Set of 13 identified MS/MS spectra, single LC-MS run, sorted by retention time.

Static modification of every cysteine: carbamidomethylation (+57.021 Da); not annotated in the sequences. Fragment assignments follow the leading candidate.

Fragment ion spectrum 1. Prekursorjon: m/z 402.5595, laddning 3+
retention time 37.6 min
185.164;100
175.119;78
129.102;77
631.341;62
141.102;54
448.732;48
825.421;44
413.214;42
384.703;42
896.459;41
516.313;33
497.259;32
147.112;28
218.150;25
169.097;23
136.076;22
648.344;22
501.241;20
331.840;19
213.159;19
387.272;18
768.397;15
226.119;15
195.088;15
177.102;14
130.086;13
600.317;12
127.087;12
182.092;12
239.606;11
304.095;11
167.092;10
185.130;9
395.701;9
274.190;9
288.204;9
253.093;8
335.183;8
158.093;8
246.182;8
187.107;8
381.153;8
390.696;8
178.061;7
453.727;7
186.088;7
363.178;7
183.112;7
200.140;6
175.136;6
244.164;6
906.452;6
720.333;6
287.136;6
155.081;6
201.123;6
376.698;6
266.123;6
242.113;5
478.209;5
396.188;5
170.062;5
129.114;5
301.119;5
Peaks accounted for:
129.114 Imm-R
141.102 internal-PA-CO
158.093 y1-NH3
167.092 internal-GH-CO
169.097 internal-PA
175.119 y1
185.164 a2
195.088 internal-GH
213.159 b2
226.119 internal-PAG
253.093 internal-HD
266.123 internal-AGH
274.190 y2
331.840 y9^3
363.178 internal-PAGH
381.153 internal-AGHD
384.703 y6^2
387.272 y3
413.214 y7^2
448.732 y8^2
497.259 y9^2
516.313 y4
631.341 y5
768.397 y6
825.421 y7
896.459 y8
Potential peptides:
1. VLPAGHDELVR - 99%
Monoisotopic mass: 1204.6564 Da
Mass error: +0.2 ppm
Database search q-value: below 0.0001
Protein match: Transcriptional regulator, PadR-like family (Rmet_3673, Q1LH31)
Observed mass: 1204.657 Da

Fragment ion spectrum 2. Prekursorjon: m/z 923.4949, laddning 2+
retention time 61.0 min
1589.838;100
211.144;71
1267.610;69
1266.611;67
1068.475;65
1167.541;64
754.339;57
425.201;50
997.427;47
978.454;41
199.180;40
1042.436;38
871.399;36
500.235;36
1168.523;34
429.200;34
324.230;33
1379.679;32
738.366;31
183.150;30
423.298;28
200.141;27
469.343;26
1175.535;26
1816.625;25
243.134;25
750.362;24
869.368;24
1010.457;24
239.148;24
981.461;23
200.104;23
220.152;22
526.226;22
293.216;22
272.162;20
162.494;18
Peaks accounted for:
200.104 internal-AGA
239.148 b2-H2O
324.230 internal-PLI
423.298 internal-PLIV
526.226 y11-NH3^2
738.366 y15-NH3^2
754.339 y7
869.368 y8
997.427 y10
1068.475 y11
1167.541 y12
1266.611 y13
1267.610 y13 M+1
1379.679 y14
1589.838 y16
Potential peptides:
1. KQPLIVVAGADYGQGSSR - 90%
Monoisotopic mass: 1844.9745 Da
Mass error: +0.4 ppm
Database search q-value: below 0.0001
Protein match: aconitate hydratase (acnA1, Q1LN08)
Observed mass: 1844.975 Da

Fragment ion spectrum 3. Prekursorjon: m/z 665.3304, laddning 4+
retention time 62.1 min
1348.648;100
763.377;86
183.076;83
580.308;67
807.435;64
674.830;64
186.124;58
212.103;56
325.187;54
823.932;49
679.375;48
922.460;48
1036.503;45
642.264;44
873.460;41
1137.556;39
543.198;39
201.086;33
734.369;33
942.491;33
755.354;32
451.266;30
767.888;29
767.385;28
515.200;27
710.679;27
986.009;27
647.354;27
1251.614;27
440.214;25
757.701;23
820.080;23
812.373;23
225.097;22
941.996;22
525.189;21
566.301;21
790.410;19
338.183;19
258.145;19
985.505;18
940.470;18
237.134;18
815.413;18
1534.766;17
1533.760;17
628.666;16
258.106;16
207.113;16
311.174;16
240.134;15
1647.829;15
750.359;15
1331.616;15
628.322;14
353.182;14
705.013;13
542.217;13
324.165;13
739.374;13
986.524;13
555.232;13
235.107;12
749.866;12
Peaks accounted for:
183.076 b2-H2O
186.124 internal-GK
201.086 b2
212.103 internal-PN
225.097 internal-SH
237.134 internal-HV
240.134 internal-GLS-H2O
258.106 b3
258.145 internal-GLS
324.165 internal-SHV
338.183 y2
353.182 b4-H2O
440.214 b5-H2O
451.266 y3
542.217 internal-PNTND
580.308 y4
628.322 y16^3
674.830 y11^2
679.375 y5
710.679 y18^3
734.369 y19^3
763.377 y20^3
767.385 y13^2
767.888 y13^2 M+1
790.410 y6-NH3
807.435 y6
815.413 y14-NH3^2
820.080 y22^3
823.932 y14^2
873.460 y15^2
922.460 y7
941.996 y16^2
942.491 y16^2 M+1
985.505 y17^2
986.009 y17^2 M+1
1036.503 y8
1137.556 y9
1251.614 y10
1331.616 y11-NH3
1348.648 y11
1533.760 y13
1534.766 y13 M+1
Potential peptides:
1. EAGLSACSHVIGKPNTNDQVEIYR - 99%
Monoisotopic mass: 2657.2868 Da
Mass error: +2.2 ppm
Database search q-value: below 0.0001
Protein match: Phosphoribosylformylglycinamidine synthase (purL, Q1LM77)
Observed mass: 2657.292 Da

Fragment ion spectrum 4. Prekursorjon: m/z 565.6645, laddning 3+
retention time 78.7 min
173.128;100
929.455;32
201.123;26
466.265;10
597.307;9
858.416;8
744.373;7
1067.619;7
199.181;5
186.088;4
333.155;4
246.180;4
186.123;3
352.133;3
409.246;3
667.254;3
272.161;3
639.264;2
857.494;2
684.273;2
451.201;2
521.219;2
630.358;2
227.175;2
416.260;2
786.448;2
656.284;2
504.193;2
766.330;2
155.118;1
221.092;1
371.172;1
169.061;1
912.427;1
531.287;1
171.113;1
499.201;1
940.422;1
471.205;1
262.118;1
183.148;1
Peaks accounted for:
199.181 a2
227.175 b2
416.260 y3
531.287 y4
630.358 y5
786.448 y7
857.494 y8
1067.619 y10
Potential peptides:
1. LLESGKPIAGVVDLQR - 90%
Monoisotopic mass: 1693.9727 Da
Mass error: -0.6 ppm
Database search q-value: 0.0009
Protein match: 2-ketoacid reductase (ycdW, Q1LS72)
Observed mass: 1693.972 Da
Looks chimeric with: TVANFMGYVK/2 at m/z 565.29, with b2 201.123, y2 246.180, b3 272.161, y3 409.246, y4 466.265, y5 597.307, y6 744.373, y7 858.416, y8 929.455

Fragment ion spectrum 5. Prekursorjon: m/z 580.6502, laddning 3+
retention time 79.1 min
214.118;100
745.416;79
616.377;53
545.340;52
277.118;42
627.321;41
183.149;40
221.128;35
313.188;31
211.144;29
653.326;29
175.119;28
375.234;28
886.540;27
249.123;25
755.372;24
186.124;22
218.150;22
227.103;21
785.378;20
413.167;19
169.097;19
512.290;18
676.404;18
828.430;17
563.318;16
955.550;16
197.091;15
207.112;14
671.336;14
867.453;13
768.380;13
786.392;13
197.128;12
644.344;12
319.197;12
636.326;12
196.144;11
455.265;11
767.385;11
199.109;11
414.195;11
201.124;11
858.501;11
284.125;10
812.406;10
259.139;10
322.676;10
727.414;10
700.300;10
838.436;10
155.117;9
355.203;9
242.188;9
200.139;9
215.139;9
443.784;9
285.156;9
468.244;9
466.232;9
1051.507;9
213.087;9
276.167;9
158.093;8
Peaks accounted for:
158.093 y1-NH3
175.119 y1
242.188 b2
259.139 y2-NH3
276.167 y2
284.125 internal-PEG
375.234 y3
413.167 internal-PEGE
468.244 internal-PIEAG
545.340 y5
616.377 y6
627.321 y12-NH3^2
727.414 y7-H2O
745.416 y7
767.385 b7-H2O
785.378 b7
858.501 y8
955.550 y9
Potential peptides:
1. LKMPEGEPIEAGIVTR - 99%
Monoisotopic mass: 1738.9288 Da
Mass error: +0.0 ppm
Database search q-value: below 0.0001
Protein match: Protein translocase subunit SecA (secA, Q1LIN6)
Observed mass: 1738.929 Da
Looks chimeric with: LRGANDQTPIIMLTAK/3 at m/z 581.33, with y2 218.150, y3 319.197, b5 512.290, y5 563.318, y6 676.404, y8 886.540

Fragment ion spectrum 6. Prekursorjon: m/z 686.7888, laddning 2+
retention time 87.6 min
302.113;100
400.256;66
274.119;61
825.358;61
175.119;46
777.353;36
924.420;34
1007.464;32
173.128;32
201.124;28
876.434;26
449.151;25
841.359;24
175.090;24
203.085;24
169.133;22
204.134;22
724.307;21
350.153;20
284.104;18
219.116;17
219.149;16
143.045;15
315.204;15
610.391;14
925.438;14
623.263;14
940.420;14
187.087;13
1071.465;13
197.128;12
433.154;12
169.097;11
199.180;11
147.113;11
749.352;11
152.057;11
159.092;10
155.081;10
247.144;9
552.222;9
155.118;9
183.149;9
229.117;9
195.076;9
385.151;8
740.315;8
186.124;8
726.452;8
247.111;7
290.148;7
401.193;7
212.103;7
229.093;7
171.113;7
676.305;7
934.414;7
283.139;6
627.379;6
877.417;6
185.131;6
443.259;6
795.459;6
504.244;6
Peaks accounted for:
159.092 Imm-W
175.119 y1
274.119 a2
284.104 b2-H2O
290.148 y2
302.113 b2
385.151 b3-CH4SO
449.151 b3
552.222 y4
623.263 y5
724.307 y6
825.358 y7
924.420 y8
1007.464 y9-CH4SO
1071.465 y9
Potential peptides:
1. DWM[Oxidation]VTTAMMDR - 99%
Monoisotopic mass: 1371.5621 Da
Mass error: +0.7 ppm
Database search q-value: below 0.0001
Protein match: Ornithine carbamoyltransferase (argF, Q1LJA1)
Observed mass: 1371.563 Da

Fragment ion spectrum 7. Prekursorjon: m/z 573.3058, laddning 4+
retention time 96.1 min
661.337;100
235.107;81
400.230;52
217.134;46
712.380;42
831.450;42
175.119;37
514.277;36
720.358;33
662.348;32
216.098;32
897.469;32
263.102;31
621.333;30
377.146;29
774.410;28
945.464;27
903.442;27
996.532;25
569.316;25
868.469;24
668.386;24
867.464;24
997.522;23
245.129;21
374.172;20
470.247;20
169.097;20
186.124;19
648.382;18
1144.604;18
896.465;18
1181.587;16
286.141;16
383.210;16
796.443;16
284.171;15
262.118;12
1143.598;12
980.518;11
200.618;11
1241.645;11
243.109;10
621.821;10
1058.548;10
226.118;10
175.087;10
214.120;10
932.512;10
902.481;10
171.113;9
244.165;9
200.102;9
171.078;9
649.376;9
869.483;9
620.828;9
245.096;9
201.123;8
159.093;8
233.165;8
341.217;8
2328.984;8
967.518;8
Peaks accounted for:
216.098 b2
284.171 y2
648.382 y6-CH4SO
712.380 y6
868.469 a8
896.465 b8
897.469 y8
903.442 b17-NH3^2
996.532 y9
1181.587 b11
Potential peptides:
1. TNVPHIYAIGDIVGQPM[Oxidation]LAHK - 90%
Monoisotopic mass: 2289.1940 Da
Mass error: +0.1 ppm
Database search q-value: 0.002
Protein match: Dihydrolipoyl dehydrogenase (lpdA, Q1LP41)
Observed mass: 2289.194 Da

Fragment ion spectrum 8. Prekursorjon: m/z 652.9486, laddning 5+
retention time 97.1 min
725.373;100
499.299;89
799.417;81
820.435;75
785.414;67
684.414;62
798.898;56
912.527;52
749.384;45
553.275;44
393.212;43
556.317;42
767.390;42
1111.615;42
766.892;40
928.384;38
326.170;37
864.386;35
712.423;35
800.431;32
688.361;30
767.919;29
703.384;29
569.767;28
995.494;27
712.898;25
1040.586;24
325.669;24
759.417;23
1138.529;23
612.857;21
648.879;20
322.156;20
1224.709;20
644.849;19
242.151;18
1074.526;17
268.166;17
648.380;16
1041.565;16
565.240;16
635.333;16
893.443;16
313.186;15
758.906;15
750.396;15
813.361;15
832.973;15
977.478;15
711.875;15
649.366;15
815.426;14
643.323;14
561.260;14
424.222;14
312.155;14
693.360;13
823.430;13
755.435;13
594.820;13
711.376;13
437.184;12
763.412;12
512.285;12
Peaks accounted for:
313.186 internal-QAI
326.170 internal-PVE
499.299 y4
512.285 y9-NH3^2
556.317 y10^2
612.857 y11^2
643.323 b12-NH3^2
648.380 y12^2
648.879 y12^2 M+1
684.414 y6
725.373 b13^2
767.919 y14-NH3^2
798.898 b14^2
832.973 y15^2
912.527 y8
1040.586 y9
1111.615 y10
1224.709 y11
Potential peptides:
1. KKKPVEFGSADDFM[Oxidation]LQQAIAQLDGKPVQR - 90%
Monoisotopic mass: 3259.7023 Da
Mass error: +1.3 ppm
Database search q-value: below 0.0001
Protein match: C-terminal processing peptidase (ctpA, Q1LRU0)
Observed mass: 3259.707 Da

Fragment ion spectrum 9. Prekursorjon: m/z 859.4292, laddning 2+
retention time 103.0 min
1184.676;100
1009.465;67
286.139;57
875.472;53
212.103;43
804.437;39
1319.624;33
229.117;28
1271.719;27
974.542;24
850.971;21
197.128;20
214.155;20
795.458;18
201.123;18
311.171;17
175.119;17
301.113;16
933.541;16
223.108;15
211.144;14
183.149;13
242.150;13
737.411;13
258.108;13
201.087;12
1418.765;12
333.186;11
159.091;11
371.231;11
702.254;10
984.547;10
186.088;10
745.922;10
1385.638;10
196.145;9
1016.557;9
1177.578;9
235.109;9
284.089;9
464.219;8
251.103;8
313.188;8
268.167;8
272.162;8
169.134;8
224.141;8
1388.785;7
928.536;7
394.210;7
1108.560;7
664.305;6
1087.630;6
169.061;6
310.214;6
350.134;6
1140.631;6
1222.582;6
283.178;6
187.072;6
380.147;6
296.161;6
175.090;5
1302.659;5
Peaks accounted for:
201.123 a2
229.117 b2
268.167 internal-GLP
286.139 b3
311.171 internal-PNV
464.219 y4
664.305 y6
1009.465 y9
1108.560 b11-NH3
1222.582 y11
1319.624 y12
Potential peptides:
1. VEGLPNVPTFAEEGMK - 90%
Monoisotopic mass: 1716.8393 Da
Mass error: +2.7 ppm
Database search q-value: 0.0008
Protein match: Extra-cytoplasmic Solute Receptor (bug, Q1LP56)
Observed mass: 1716.844 Da
Looks chimeric with: GQDFSPLVAPVAQYAR/2 at m/z 859.95, with y1 175.119, b2 186.088, b3 301.113, y7 804.437, y8 875.472, y9 974.542, y10 1087.630, y11 1184.676

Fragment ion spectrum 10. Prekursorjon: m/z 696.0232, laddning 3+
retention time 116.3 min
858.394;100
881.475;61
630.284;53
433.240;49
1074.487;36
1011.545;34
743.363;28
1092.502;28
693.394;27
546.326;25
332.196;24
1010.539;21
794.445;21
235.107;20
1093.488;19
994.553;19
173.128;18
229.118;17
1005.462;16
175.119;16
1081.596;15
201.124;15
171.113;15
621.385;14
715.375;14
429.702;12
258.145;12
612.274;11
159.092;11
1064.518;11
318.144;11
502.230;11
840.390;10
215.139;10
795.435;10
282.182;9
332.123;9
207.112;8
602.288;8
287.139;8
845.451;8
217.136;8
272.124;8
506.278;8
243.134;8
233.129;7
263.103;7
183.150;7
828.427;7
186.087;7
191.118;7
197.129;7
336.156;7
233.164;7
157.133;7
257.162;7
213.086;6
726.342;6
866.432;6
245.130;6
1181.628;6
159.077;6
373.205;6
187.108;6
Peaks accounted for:
159.077 internal-TG
173.128 internal-SL-CO
186.087 internal-GQ
197.129 internal-IT-H2O
201.124 internal-SL
207.112 internal-FS-CO
215.139 internal-IT
229.118 internal-ID
235.107 internal-FS
257.162 y2-H2O
258.145 y2-NH3
263.103 internal-DF
318.144 internal-STF-H2O
332.196 y3
336.156 internal-STF
429.702 b7^2
433.240 y4
502.230 b4
546.326 y5
602.288 a5
612.274 b5-H2O
630.284 b5
693.394 y6
715.375 a6
726.342 b6-NH3
743.363 b6
794.445 y7
840.390 b7-H2O
858.394 b7
881.475 y8
994.553 y9
1005.462 b8
1074.487 b9-H2O
1081.596 y10
1092.502 b9
Potential peptides:
1. ERESQIDFSLSTFITGQK - 99%
Monoisotopic mass: 2085.0378 Da
Mass error: +4.8 ppm
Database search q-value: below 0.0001
Protein match: Amino-acid-binding periplasmic abc transporter protein (Rmet_0690, Q1LQK0)
Observed mass: 2085.048 Da

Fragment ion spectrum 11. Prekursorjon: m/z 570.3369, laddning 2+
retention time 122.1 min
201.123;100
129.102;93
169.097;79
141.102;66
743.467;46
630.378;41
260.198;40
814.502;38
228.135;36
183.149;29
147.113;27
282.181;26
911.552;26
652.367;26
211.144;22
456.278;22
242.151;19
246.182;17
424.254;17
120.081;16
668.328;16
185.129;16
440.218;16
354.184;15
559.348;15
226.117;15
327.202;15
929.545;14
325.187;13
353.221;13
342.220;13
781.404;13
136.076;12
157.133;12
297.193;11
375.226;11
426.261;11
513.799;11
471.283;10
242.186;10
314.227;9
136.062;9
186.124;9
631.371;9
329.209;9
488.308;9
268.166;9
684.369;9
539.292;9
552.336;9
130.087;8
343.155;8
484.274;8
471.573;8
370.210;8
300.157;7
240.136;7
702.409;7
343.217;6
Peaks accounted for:
129.102 y1-H2O
130.087 y1-NH3
147.113 y1
201.123 a2
242.186 y2-H2O
260.198 y2
282.181 internal-IPA
300.157 internal-ALD
327.202 internal-ALAA
353.221 internal-PALA
375.226 y3
424.254 internal-PALAA
456.278 y9^2
471.283 y4-NH3
488.308 y4
559.348 y5
630.378 y6
652.367 b7
743.467 y7
814.502 y8
911.552 y9
Potential peptides:
1. DIPALAALDLK - 99%
Monoisotopic mass: 1138.6598 Da
Mass error: -0.5 ppm
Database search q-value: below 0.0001
Protein match: Regulatory protein GntR, HTH (Rmet_1929, Q1LM18)
Observed mass: 1138.659 Da

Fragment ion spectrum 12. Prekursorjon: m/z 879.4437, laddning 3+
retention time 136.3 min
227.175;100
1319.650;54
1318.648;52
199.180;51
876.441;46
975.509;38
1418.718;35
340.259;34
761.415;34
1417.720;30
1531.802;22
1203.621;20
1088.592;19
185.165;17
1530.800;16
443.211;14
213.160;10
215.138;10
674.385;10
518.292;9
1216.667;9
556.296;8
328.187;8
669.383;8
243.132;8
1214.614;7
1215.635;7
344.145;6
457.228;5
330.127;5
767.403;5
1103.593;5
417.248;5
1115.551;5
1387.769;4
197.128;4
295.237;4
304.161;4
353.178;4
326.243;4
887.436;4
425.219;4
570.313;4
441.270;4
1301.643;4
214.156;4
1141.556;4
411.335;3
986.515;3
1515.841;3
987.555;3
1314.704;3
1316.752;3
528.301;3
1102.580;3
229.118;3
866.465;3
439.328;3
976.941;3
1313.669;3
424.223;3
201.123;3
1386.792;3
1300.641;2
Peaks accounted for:
215.138 a2
243.132 b2
887.436 y8
986.515 y9
1115.551 y10
1214.614 y11
1313.669 y12
Potential peptides:
1. ELLSEILSDEGHVVEVAENAQQAR - 90%
Monoisotopic mass: 2635.3089 Da
Mass error: +0.1 ppm
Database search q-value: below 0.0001
Protein match: Two-component system response regulator(CheY-like receiver) (Rmet_3559, Q1LHE5)
Observed mass: 2635.309 Da

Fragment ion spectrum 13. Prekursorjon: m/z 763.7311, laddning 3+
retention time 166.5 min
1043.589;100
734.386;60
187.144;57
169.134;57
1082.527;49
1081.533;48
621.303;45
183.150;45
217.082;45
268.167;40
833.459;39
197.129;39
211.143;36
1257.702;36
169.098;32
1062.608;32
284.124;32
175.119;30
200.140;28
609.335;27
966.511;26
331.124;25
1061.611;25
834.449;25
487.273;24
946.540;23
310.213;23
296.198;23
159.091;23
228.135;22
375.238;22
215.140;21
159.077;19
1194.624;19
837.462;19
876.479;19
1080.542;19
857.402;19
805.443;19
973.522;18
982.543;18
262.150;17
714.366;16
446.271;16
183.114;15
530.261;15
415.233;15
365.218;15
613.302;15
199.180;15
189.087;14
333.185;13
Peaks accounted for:
175.119 y1
187.144 a2
197.129 b2-H2O
215.140 b2
310.213 internal-PLV
375.238 y3
621.303 y5
734.386 y6
833.459 y7
946.540 y8
1043.589 y9
Potential peptides:
1. TLSAEVFTYAYPLVLMDVTR - 90%
Monoisotopic mass: 2288.1763 Da
Mass error: -2.1 ppm
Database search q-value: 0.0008
Protein match: DUF1254 domain-containing protein (Rmet_4566, Q1LEJ8)
Observed mass: 2288.171 Da

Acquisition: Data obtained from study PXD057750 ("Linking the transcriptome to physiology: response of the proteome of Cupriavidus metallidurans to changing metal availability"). Origin (species): Cupriavidus metallidurans CH34. Experimental condition: medium: Tris-buffered mineral salt medium with sodium gluconate. For digestion, trypsin was used. Acquired on Orbitrap Exploris 480 with HCD.